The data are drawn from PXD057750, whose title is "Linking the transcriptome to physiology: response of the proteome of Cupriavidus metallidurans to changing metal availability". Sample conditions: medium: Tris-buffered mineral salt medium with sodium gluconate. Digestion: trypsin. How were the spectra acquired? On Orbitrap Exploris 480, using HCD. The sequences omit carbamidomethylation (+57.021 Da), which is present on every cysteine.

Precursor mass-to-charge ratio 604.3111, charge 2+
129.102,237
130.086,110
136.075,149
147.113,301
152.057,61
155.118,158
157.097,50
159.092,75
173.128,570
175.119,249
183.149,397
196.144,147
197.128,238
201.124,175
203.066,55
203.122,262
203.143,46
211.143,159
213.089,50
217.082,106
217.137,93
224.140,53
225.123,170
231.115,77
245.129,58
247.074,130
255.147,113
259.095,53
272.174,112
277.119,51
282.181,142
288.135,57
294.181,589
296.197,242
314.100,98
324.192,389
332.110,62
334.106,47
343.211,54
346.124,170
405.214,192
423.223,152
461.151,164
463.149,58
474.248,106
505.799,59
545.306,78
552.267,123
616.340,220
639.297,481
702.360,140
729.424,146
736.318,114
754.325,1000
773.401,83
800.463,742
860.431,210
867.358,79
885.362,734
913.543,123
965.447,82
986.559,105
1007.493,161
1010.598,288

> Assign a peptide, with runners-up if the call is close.
* SLFSAVEMAPR (very high, 99%)

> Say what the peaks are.
ion	m/z
a2	173.13
y1	175.12
y8	860.43
b2	201.12
y9	1007.49
y6	702.36
y2-NH3	255.15
y2	272.17
y4	474.25
y7	773.40
y3	343.21